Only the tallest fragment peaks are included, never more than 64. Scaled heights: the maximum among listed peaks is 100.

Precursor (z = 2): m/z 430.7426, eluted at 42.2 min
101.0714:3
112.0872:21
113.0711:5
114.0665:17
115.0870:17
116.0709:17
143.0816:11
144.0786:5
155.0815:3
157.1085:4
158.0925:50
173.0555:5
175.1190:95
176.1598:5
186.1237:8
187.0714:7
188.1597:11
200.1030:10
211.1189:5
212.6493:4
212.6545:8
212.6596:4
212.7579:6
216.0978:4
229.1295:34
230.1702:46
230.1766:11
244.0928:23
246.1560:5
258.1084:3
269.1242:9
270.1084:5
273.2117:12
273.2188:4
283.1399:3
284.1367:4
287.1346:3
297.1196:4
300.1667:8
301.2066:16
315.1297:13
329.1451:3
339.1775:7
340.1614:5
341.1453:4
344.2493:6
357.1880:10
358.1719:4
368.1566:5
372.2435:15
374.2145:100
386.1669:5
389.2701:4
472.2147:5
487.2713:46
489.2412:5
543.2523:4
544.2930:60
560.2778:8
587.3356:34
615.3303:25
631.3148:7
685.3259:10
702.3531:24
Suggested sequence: [TMT6plex]-AADGAAR (0.99)
Modifications: a TMT 6/10/11-plex tag on the N-terminus
Molecular formula: C32[13C]4H62N11[15N]O12
Theoretical neutral mass: 859.4715 Da
Precursor mass error: -1.0 ppm
Peaks accounted for: 175.1190: y1; 246.1560: y2; 374.2145: y4; 489.2412: y5; 560.2778: y6; 301.2066: b1; 372.2435: b2; 487.2713: b3; 544.2930: b4; 615.3303: b5; 157.1085: y1-H2O; 158.0925: y1-NH3; 229.1295: y2-NH3; 300.1667: y3-NH3; 357.1880: y4-NH3; 472.2147: y5-NH3; 543.2523: y6-NH3; 273.2117: a1; 344.2493: a2; 587.3356: a5; 115.0870: int(AA-CO); 143.0816: int(AA); 173.0555: int(DG); 187.0714: int(AD); 200.1030: int(GAA); 244.0928: int(ADG); 315.1297: int(ADGA); 112.0872: Imm-R-NH3; 230.1702: intact tag

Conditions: Organism: Drosophila melanogaster. Recorded for this sample: material: whole embryos; time: 3-5 h after egg laying (post-MZT); extract: iPOND streptavidin pull-down of EdU-labelled nascent chromatin; multiplexed conditions: EdU pulse and thymidine chase replicates. enzyme=trypsin. Fragmented using HCD.